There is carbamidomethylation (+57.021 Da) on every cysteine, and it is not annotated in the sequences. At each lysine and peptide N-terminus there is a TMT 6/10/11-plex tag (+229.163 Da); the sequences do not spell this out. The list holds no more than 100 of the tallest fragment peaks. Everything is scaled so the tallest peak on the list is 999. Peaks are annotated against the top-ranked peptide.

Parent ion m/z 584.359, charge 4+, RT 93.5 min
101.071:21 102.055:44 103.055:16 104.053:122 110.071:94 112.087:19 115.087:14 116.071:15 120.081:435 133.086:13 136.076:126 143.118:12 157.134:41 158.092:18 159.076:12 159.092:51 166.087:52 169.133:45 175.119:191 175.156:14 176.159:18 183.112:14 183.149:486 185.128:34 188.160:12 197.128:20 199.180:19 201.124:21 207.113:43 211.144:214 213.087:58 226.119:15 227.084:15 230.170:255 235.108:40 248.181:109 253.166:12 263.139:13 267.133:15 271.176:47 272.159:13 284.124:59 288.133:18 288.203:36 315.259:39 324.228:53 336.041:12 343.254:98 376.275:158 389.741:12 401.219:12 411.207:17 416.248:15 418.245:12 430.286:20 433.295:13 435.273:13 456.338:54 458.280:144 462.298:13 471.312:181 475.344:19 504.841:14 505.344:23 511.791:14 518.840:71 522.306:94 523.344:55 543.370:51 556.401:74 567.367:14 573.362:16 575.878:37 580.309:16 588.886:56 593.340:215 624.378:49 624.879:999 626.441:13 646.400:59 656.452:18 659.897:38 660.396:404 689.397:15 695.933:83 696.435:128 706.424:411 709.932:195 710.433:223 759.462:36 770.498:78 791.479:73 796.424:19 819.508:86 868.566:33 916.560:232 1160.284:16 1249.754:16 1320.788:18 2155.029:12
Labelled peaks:
imm. R-NH3: 112.087
imm. F: 120.081
internal LA-CO: 157.134
y1-NH3: 158.092
internal AS: 159.076
internal PV-CO: 169.133
y1: 175.119
internal LP-CO: 183.149
internal LA: 185.128
internal PV: 197.128
internal SF-CO: 207.113
internal LP: 211.144
internal PD: 213.087
whole tag: 230.170
internal SF: 235.108
y2-NH3: 271.176
internal LAS: 272.159
internal PDA: 284.124
y2: 288.203
a1: 315.259
internal PIL: 324.228
b1: 343.254
y3-NH3: 418.245
a2: 430.286
y3: 435.273
b2: 458.280
b6++: 462.298
b7++: 518.840
y4: 522.306
a3: 543.370
b8++: 567.367
y5: 593.340
b9++: 624.879
b10++: 660.396
y6-NH3: 689.397
y6: 706.424
b11++: 709.932
b4-NH3: 710.433
y7: 819.508
y8: 916.560
Likeliest peptide: IDLRPVLPDAVPILASFLR 0.99
Modifications: only the fixed ones | Calculated monoisotopic mass: 2333.4038 Da | Matched intensity: 70% | Bonds covered: 15 of 18 | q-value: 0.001 | Taxon: Oreochromis niloticus | Observed mass: 2333.407 Da | Stretches of unproven order: L3-V6

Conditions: The specimen is from Oreochromis niloticus niloticus. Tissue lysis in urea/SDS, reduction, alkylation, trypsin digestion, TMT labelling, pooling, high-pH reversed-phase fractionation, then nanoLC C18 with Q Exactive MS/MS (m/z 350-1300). Proteins were proteolysed with trypsin. Tandem mass spectra were obtained on Q Exactive by means of HCD fragmentation.